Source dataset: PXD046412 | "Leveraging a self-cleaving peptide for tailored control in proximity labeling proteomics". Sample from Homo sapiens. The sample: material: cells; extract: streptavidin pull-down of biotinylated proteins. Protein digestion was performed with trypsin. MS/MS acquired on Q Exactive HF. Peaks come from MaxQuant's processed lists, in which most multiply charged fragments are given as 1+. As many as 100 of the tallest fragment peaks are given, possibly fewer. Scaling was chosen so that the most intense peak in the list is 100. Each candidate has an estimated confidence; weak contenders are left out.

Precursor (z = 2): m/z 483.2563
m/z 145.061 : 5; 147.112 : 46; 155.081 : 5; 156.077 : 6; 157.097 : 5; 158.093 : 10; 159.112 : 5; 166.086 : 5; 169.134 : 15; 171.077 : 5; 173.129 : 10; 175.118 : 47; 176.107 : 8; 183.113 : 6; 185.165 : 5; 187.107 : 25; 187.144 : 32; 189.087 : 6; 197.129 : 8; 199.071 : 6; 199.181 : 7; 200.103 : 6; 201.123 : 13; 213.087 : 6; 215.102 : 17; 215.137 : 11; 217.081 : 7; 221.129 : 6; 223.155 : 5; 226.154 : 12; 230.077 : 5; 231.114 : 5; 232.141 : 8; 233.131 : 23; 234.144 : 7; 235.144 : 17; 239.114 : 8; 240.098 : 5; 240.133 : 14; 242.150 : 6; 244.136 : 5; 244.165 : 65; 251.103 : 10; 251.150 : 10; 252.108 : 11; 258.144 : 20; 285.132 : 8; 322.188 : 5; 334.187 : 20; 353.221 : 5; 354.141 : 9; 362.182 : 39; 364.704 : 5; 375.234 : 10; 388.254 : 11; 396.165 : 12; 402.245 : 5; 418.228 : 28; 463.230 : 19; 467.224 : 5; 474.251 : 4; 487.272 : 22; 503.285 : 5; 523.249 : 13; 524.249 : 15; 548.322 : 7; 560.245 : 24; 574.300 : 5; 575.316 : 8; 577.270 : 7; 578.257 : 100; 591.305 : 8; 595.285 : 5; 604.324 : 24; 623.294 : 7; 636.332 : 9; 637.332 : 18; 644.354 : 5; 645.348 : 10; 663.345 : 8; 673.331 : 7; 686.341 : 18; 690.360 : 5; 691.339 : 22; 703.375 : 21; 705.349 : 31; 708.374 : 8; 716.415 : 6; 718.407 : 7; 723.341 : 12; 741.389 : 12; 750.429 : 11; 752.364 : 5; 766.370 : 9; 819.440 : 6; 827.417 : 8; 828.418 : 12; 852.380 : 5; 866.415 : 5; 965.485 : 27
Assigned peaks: 147.112 y1 +K; 388.254 y3 +LQ; 503.285 y4 +D; 604.324 y5 +T; 741.389 y6 +H; 362.182 b3 +(pyro)-QLH; 463.230 b4 +T; 578.257 b5 +D; 691.339 b6 +L; 258.144 y2-NH3; 560.245 b5-H2O; 673.331 b6-H2O; 197.129 a2; 334.187 a3; 663.345 a6; 474.251 precursor-H2O++; 354.141 internal HTD; 467.224 internal LHTD
Match: (pyro)-QLHTDLQK, 99%
Mods: cyclisation to pyroglutamate on the N-terminus
Formula: C42H68N12O14
Theoretical neutral mass: 964.4978 Da
Intensity explained: 30%
Backbone bonds with an ion: 6 of 7
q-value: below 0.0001
Species: Homo sapiens
Neutral mass: 964.498 Da
Residues the ladder does not order: Q1-L2